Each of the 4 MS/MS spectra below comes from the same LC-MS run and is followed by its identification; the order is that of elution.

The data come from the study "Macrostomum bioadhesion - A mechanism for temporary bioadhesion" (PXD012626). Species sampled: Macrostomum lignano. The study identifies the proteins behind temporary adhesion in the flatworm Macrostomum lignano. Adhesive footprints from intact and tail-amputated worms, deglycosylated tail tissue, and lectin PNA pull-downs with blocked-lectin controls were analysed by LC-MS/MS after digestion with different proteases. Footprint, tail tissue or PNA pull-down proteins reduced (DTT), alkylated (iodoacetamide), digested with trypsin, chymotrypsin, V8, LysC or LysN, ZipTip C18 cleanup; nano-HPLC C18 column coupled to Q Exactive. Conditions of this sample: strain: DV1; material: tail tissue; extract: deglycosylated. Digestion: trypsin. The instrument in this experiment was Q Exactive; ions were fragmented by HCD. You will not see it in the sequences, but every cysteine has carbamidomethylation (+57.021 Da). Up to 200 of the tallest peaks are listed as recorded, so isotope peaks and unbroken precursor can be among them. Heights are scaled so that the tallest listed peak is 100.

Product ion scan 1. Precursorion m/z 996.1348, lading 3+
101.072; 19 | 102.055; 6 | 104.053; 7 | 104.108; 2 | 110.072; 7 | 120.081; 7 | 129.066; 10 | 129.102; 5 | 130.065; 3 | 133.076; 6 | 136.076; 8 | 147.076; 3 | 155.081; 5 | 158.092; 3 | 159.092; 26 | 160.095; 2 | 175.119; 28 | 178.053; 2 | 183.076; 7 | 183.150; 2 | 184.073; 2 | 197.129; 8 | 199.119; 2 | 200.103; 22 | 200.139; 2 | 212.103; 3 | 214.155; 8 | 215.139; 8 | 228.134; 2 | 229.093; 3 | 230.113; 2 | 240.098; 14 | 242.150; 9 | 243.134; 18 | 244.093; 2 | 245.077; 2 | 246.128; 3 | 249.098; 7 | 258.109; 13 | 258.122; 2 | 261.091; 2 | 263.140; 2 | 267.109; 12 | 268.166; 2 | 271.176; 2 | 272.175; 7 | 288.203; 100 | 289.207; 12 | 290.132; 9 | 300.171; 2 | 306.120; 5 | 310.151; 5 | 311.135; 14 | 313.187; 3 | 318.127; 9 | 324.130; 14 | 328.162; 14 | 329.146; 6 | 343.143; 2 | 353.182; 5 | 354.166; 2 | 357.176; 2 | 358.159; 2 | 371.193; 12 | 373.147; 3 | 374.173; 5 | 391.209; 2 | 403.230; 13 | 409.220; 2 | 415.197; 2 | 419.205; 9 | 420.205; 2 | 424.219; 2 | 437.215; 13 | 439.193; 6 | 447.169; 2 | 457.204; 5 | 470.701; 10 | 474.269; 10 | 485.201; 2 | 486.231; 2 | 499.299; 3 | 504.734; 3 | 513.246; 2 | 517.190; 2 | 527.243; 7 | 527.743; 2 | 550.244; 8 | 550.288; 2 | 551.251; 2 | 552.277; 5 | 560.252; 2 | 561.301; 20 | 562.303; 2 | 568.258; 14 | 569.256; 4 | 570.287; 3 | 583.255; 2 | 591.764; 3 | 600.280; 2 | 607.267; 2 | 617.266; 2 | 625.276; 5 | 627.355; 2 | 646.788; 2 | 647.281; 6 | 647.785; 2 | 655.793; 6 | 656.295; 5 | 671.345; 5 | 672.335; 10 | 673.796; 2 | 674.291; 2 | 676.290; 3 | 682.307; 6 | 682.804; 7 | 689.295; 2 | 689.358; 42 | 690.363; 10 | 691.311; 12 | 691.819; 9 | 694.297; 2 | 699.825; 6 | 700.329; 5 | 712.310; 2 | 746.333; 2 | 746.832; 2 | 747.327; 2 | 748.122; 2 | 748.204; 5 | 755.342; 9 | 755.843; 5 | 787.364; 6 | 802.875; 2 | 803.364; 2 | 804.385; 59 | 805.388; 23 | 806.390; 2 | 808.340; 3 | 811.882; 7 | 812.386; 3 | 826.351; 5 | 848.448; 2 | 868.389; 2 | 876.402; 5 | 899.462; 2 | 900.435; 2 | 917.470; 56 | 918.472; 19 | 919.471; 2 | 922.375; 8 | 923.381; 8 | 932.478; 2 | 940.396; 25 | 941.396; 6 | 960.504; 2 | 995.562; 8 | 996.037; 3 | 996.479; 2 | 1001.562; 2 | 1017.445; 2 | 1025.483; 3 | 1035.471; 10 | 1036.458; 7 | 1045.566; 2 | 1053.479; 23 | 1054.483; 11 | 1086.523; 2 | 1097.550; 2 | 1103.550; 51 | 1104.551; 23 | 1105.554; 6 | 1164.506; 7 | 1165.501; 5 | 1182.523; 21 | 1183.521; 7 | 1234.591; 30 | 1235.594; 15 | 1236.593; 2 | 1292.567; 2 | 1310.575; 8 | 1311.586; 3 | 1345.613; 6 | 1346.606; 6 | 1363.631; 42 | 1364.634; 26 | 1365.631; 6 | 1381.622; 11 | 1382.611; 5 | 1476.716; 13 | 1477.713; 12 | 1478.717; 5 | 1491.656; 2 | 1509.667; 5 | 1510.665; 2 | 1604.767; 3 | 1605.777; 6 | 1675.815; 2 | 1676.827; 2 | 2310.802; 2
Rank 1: EHGLMGSNNIEQAQIEMWIDQSADLR picked at isotope +1
Assignment confidence: high, 99%
Calculated monoisotopic mass: 2984.3757 Da | Intensity explained: 86%
Matched peaks: 101.072 = immonium Q, 102.055 = a1, 104.053 = immonium M, 110.072 = immonium H, 158.092 = y1-NH3, 159.092 = immonium W, 160.095 = immonium W isotope, 175.119 = y1, 200.103 = int(QA), 200.139 = int(NI-CO), 214.155 = int(QI-CO), 215.139 = int(IE-CO), 228.134 = int(NI), 229.093 = int(NN), 230.113 = int(EQ-CO), 240.098 = int(EQ-H2O), 242.150 = int(QI), 243.134 = int(IE), 244.093 = int(DQ), 249.098 = b2-H2O, 258.109 = int(EQ), 261.091 = int(EM), 267.109 = b2, 271.176 = y2-NH3, 272.175 = int(WI-CO), 288.203 = y2, 289.207 = y2 isotope, 290.132 = int(MW-CO), 300.171 = int(WI), 306.120 = b3-H2O, 311.135 = int(EQA-H2O), 313.187 = int(AQI), 318.127 = int(MW), 324.130 = b3, 328.162 = int(QAQ), 329.146 = int(EQA), 353.182 = int(IEQ-H2O), 357.176 = int(NIE), 371.193 = int(IEQ), 373.147 = int(GSNN), 374.173 = int(IEM), 403.230 = y3, 409.220 = a4, 415.197 = int(WID), 419.205 = b4-H2O, 420.205 = b4-H2O isotope, 437.215 = b4, 447.169 = int(EMW), 457.204 = int(EQAQ), 470.701 = b9^2, 474.269 = y4, 527.243 = b10^2, 527.743 = b10^2 isotope, 550.244 = b5-H2O, 551.251 = b5-H2O isotope, 552.277 = y9^2, 560.252 = int(IEMW), 561.301 = y5, 562.303 = y5 isotope, 568.258 = b5, 583.255 = b11-NH3^2, 591.764 = b11^2, 607.267 = b6-H2O, 625.276 = b6, 646.788 = b12-H2O^2, 647.281 = b12-NH3^2, 647.785 = b12-NH3^2 isotope, 655.793 = b12^2, 656.295 = b12^2 isotope, 671.345 = y6-H2O, 672.335 = y6-NH3, 682.804 = b13-NH3^2, 689.358 = y6, 690.363 = y6 isotope, 691.311 = b13^2, 691.819 = b13^2 isotope, 694.297 = b7-H2O, 712.310 = b7, 746.333 = b14-H2O^2, 746.832 = b14-NH3^2, 747.327 = b14-NH3^2 isotope, 755.342 = b14^2, 755.843 = b14^2 isotope, 787.364 = y7-NH3, 802.875 = b15-H2O^2, 803.364 = b15-NH3^2, 804.385 = y7, 805.388 = y7 isotope, 806.390 = y7 2nd isotope, 808.340 = b8-H2O, 811.882 = b15^2, 812.386 = b15^2 isotope, 826.351 = b8, 876.402 = b16^2, 899.462 = y8-H2O, 900.435 = y8-NH3, 917.470 = y8, 918.472 = y8 isotope, 919.471 = y8 2nd isotope, 940.396 = b9, 941.396 = b9 isotope, 1025.483 = a10, 1035.471 = b10-H2O, 1036.458 = b10-NH3, 1053.479 = b10, 1054.483 = b10 isotope, 1086.523 = y9-NH3, 1103.550 = y9, 1104.551 = y9 isotope, 1105.554 = y9 2nd isotope, 1164.506 = b11-H2O, 1165.501 = b11-H2O isotope, 1182.523 = b11, 1183.521 = b11 isotope, 1234.591 = y10, 1235.594 = y10 isotope, 1236.593 = y10 2nd isotope, 1292.567 = b12-H2O, 1310.575 = b12, 1311.586 = b12 isotope, 1345.613 = y11-H2O, 1346.606 = y11-NH3, 1363.631 = y11, 1364.634 = y11 isotope, 1365.631 = y11 2nd isotope, 1381.622 = b13, 1476.716 = y12, 1477.713 = y12 isotope, 1478.717 = y12 2nd isotope, 1491.656 = b14-H2O, 1509.667 = b14, 1510.665 = b14 isotope, 1604.767 = y13, 1605.777 = y13 isotope, 1675.815 = y14, 1676.827 = y14 isotope

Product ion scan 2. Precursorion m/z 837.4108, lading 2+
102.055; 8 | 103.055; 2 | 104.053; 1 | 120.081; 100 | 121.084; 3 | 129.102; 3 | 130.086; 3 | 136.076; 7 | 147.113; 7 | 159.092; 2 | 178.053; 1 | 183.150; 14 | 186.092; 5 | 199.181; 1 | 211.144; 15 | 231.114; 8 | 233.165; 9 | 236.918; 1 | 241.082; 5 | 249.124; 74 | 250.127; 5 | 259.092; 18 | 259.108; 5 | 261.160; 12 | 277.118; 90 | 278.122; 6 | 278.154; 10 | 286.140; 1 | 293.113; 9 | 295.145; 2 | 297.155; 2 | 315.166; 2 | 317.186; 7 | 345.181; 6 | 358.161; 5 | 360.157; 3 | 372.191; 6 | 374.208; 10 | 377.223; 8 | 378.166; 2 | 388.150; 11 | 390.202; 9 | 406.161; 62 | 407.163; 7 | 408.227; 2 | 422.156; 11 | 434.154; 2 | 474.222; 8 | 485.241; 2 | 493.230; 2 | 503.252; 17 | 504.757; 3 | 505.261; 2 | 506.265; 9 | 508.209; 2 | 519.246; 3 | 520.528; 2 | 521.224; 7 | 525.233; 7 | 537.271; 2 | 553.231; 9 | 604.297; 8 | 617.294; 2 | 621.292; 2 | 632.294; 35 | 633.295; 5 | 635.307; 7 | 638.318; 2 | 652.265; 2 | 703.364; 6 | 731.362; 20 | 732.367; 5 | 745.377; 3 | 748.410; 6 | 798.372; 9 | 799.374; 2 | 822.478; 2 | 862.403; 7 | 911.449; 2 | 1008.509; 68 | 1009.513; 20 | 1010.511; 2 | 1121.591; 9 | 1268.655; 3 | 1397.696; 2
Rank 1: FEEFLPIYQ[Deamidated]EVMK
Assignment confidence: high, 99%
Calculated monoisotopic mass: 1672.8058 Da | Intensity explained: 89%
Matched peaks: 102.055 = immonium E, 104.053 = immonium M, 120.081 = immonium F, 121.084 = immonium F isotope, 129.102 = y1-H2O, 130.086 = y1-NH3, 136.076 = immonium Y, 147.113 = y1, 183.150 = int(LP-CO), 211.144 = int(LP), 233.165 = int(FL-CO), 241.082 = int(EE-H2O), 249.124 = a2, 250.127 = a2 isotope, 259.092 = int(EE), 259.108 = b2-H2O, 261.160 = int(FL), 277.118 = b2, 278.122 = b2 isotope, 278.154 = y2, 293.113 = int(YQ[Deamidated]), 358.161 = int(Q[Deamidated]EV), 360.157 = int(EVM), 372.191 = int(EFL-H2O), 374.208 = int(PIY), 377.223 = y3, 378.166 = a3, 388.150 = b3-H2O, 390.202 = int(EFL), 406.161 = b3, 407.163 = b3 isotope, 422.156 = int(YQ[Deamidated]E), 503.252 = int(PIYQ[Deamidated]), 504.757 = y8^2, 505.261 = y8^2 isotope, 506.265 = y4, 519.246 = int(EEFL), 521.224 = int(YQ[Deamidated]EV), 525.233 = a4, 553.231 = b4, 617.294 = y5-H2O, 632.294 = int(PIYQ[Deamidated]E), 633.295 = int(PIYQ[Deamidated]E) isotope, 635.307 = y5, 731.362 = int(PIYQ[Deamidated]EV), 732.367 = int(PIYQ[Deamidated]EV) isotope, 798.372 = y6, 799.374 = y6 isotope, 911.449 = y7, 1008.509 = y8, 1009.513 = y8 isotope, 1010.511 = y8 2nd isotope, 1121.591 = y9, 1268.655 = y10, 1397.696 = y11

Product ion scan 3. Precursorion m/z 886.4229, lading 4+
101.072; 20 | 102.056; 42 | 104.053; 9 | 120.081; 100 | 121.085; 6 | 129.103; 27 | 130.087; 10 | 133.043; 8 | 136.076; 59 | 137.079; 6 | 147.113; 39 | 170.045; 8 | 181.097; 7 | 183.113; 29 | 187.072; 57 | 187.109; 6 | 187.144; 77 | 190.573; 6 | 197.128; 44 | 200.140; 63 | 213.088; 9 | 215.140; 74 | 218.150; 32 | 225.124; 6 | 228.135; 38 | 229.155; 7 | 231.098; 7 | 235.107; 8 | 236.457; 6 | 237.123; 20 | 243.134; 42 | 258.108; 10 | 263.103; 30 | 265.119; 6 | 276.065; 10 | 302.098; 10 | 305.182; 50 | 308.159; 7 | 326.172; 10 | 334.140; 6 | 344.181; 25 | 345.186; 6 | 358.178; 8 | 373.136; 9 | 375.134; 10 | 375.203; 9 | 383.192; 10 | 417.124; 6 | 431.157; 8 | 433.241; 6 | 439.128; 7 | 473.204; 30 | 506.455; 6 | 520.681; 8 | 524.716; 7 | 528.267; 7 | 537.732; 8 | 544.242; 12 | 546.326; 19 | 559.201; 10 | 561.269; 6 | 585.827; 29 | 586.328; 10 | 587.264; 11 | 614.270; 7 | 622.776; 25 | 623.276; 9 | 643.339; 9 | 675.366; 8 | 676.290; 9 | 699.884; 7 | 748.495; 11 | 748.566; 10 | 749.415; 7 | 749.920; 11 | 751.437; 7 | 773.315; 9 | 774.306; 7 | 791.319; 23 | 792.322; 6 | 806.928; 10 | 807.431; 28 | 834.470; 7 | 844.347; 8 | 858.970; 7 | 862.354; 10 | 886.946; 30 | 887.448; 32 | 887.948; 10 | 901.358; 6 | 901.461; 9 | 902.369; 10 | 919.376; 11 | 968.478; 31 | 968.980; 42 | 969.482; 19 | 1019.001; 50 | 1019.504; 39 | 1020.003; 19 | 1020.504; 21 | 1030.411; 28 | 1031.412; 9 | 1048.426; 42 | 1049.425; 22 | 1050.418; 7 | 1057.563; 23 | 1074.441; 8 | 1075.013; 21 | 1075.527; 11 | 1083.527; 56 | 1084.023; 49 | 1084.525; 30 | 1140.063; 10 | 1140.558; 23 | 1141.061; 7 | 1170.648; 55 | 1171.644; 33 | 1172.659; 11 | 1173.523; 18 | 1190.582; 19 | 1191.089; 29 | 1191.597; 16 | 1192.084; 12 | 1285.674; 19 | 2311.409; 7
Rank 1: QVFDADDAGEITLETYCDVLDIRPEELQSAK picked at isotope +2
Assignment confidence: high, 99%
Calculated monoisotopic mass: 3539.6614 Da | Intensity explained: 84%
Matched peaks: 101.072 = a1, 102.056 = immonium E, 120.081 = immonium F, 121.085 = immonium F isotope, 129.103 = y1-H2O, 130.087 = y1-NH3, 133.043 = immonium C(cam), 136.076 = immonium Y, 137.079 = immonium Y isotope, 147.113 = y1, 187.072 = int(DA), 187.144 = int(IT-CO), 197.128 = int(IT-H2O), 200.140 = a2, 213.088 = int(ET-H2O), 215.140 = int(IT), 218.150 = y2, 225.124 = int(EI-H2O), 228.135 = b2, 231.098 = int(ET), 235.107 = int(FD-CO), 237.123 = int(TY-CO), 243.134 = int(EI), 258.108 = int(AGE), 263.103 = int(FD), 265.119 = int(TY), 276.065 = int(CD), 302.098 = int(DAD), 305.182 = y3, 326.172 = int(EIT-H2O), 334.140 = int(FDA), 344.181 = int(EIT), 345.186 = int(EIT) isotope, 358.178 = b3-NH3, 373.136 = int(ADDA), 375.134 = int(CDV), 375.203 = b3, 417.124 = int(DADD), 433.241 = y4, 439.128 = int(YCD), 473.204 = b4-NH3, 544.242 = b5-NH3, 546.326 = y5, 561.269 = b5, 585.827 = y10^2, 586.328 = y10^2 isotope, 643.339 = y11^2, 675.366 = y6, 676.290 = b6, 699.884 = y12^2, 749.415 = y13^2, 749.920 = y13^2 isotope, 773.315 = b7-H2O, 791.319 = b7, 792.322 = b7 isotope, 806.928 = y14^2, 807.431 = y14^2 isotope, 844.347 = b8-H2O, 862.354 = b8, 901.358 = b9-H2O, 901.461 = y8, 902.369 = b9-H2O isotope, 919.376 = b9, 968.478 = y16^2, 968.980 = y16^2 isotope, 969.482 = y16^2 2nd isotope, 1019.001 = y17^2, 1019.504 = y17^2 isotope, 1020.003 = y17^2 2nd isotope, 1020.504 = y17^2 3rd isotope, 1030.411 = b10-H2O, 1031.412 = b10-H2O isotope, 1048.426 = b10, 1049.425 = b10 isotope, 1057.563 = y9, 1075.013 = y18-NH3^2, 1083.527 = y18^2, 1084.023 = y18^2 isotope, 1084.525 = y18^2 2nd isotope, 1140.063 = y19^2, 1140.558 = y19^2 isotope, 1141.061 = y19^2 2nd isotope, 1170.648 = y10, 1171.644 = y10 isotope, 1190.582 = y20^2, 1191.089 = y20^2 isotope, 1191.597 = y20^2 2nd isotope, 1285.674 = y11

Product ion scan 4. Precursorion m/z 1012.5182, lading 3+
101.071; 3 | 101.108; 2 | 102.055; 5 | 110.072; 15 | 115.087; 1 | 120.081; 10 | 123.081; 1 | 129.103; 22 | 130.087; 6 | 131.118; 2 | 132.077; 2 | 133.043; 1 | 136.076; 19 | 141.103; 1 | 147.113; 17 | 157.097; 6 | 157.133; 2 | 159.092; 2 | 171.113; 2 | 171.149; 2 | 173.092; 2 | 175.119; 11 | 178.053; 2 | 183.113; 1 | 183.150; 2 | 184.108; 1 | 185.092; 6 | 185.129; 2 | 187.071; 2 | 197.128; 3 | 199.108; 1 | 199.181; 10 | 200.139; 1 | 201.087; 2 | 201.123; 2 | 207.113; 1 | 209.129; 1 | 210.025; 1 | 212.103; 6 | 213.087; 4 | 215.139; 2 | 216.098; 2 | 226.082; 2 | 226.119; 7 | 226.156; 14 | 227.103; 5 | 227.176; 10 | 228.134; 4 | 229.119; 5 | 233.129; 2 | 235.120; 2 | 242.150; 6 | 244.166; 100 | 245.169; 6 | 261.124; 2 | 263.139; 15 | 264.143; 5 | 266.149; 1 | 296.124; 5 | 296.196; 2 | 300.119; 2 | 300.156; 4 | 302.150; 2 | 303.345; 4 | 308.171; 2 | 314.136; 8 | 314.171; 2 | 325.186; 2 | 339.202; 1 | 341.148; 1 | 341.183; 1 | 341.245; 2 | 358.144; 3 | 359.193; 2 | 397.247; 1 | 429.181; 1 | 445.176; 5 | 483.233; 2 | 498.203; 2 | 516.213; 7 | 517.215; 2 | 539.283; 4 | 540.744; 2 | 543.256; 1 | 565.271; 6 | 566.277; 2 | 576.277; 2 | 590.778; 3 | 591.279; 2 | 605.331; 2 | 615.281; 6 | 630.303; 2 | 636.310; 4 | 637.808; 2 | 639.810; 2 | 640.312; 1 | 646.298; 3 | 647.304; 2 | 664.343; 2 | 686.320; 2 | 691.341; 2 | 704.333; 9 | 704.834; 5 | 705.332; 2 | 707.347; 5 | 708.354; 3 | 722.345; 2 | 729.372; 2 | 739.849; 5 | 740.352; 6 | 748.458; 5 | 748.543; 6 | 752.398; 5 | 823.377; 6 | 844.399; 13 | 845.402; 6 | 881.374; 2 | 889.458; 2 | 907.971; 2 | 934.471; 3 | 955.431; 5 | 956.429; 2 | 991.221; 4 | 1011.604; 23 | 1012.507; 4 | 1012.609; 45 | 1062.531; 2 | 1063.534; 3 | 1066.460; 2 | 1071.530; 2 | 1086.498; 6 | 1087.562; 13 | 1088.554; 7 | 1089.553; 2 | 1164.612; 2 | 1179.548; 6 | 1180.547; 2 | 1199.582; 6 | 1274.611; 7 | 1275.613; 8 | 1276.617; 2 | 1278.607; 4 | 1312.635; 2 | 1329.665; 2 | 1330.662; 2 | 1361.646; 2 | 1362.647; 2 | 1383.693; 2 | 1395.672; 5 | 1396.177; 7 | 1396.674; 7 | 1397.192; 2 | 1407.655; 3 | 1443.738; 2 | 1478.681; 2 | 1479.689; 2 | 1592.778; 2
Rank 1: SPEMAVAHGEGLVEALLNQPTHFFVDPK picked at isotope +2
Assignment confidence: high, 99%
Calculated monoisotopic mass: 3032.5066 Da | Intensity explained: 57%
Matched peaks: 101.071 = immonium Q, 101.108 = immonium K, 102.055 = immonium E, 110.072 = immonium H, 120.081 = immonium F, 129.103 = y1-H2O, 130.087 = y1-NH3, 147.113 = y1, 157.097 = a2, 157.133 = int(AL-CO), 171.113 = int(AV), 173.092 = int(EA-CO), 185.092 = b2, 185.129 = int(AL), 187.071 = int(GE), 199.108 = int(PT), 199.181 = int(LL-CO), 200.139 = int(LN-CO), 201.087 = int(EA), 201.123 = int(VE-CO), 213.087 = int(DP), 226.119 = int(QP), 226.156 = y2-H2O, 227.103 = int(PE), 227.176 = int(LL), 228.134 = int(LN), 229.119 = int(VE), 242.150 = int(AVA), 244.166 = y2, 245.169 = y2 isotope, 296.124 = b3-H2O, 300.156 = int(EGL), 308.171 = int(VAH), 314.136 = b3, 314.171 = int(EAL), 341.183 = y3-H2O, 358.144 = int(PEM), 359.193 = y3, 429.181 = int(PEMA), 445.176 = b4, 483.233 = int(PTHF), 498.203 = b5-H2O, 516.213 = b5, 517.215 = b5 isotope, 605.331 = y5, 615.281 = b6, 630.303 = int(PTHFF), 639.810 = b13^2, 640.312 = b13^2 isotope, 686.320 = b7, 704.333 = b14^2, 704.834 = b14^2 isotope, 705.332 = b14^2 2nd isotope, 729.372 = int(PTHFFV), 739.849 = b15^2, 740.352 = b15^2 isotope, 752.398 = y6, 823.377 = b8, 889.458 = y7, 1066.460 = b11, 1087.562 = y9, 1179.548 = b12, 1180.547 = b12 isotope, 1278.607 = b13, 1312.635 = y11-NH3, 1329.665 = y11, 1330.662 = y11 isotope, 1395.672 = b26^2, 1396.177 = b26^2 isotope, 1396.674 = b26^2 2nd isotope, 1407.655 = b14, 1478.681 = b15, 1479.689 = b15 isotope